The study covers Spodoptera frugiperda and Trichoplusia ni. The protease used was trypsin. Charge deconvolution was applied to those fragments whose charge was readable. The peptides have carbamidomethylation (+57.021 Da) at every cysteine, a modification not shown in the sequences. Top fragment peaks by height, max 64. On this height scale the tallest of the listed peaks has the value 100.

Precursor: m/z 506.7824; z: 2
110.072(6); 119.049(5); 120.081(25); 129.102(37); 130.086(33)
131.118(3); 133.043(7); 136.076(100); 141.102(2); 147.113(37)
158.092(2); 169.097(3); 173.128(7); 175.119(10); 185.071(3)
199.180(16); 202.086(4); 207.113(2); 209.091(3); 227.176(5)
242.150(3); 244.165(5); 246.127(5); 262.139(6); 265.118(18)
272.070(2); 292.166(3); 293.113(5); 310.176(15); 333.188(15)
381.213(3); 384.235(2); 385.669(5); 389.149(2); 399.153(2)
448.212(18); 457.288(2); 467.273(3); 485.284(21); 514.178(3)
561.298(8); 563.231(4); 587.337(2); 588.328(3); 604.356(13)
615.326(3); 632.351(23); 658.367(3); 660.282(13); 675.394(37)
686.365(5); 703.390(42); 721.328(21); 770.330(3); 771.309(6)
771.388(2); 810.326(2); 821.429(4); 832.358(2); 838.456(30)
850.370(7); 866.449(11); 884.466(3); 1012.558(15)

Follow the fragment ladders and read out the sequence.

Precursor record: m/z 506.7824 | charge 2+ | neutral mass 1011.550 Da.

y-ion ladder, read starting at the C-terminus, from H2O plus a proton (19.018):
y1 147.113: +128.095 = K
y2 310.176: +163.063 = Y
y3 381.213: +71.037 = A
Mass difference, last y ion to MH+: 631.34 = an unassigned stretch

The b ladder begins at 1.007 (a proton) and is read from the N-terminus:
b(n) 384.235: +383.228 = an unassigned stretch
b(n) 485.284: +101.049 = T
b(n) 632.351: +147.067 = F
b(n) 703.390: +71.039 = A
b(n) 866.449: +163.059 = Y
The gap from the last b ion to the whole peptide (MH+, less water) is 128.10, which corresponds to K

So far the sequence reads {383.228}TFAYK, with masses in place of the unread parts.

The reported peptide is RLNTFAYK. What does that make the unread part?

383.228 = RLN (calculated 383.228)
Calculated mass 1011.550 Da; observed 1011.550 Da.

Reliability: 99%
Peaks accounted for: Imm-F 120.081; y1-H2O 129.102; y1-NH3 130.086; Imm-Y 136.076; y1 147.113; y2-H2O 292.166; y2 310.176; y3 381.213; b3 384.235; a4 457.288; b4-H2O 467.273; b4 485.284; a5 604.356; b5-NH3 615.326; b5 632.351; a6 675.394; b6-NH3 686.365; b6 703.390; a7 838.456; b7 866.449; p 1012.558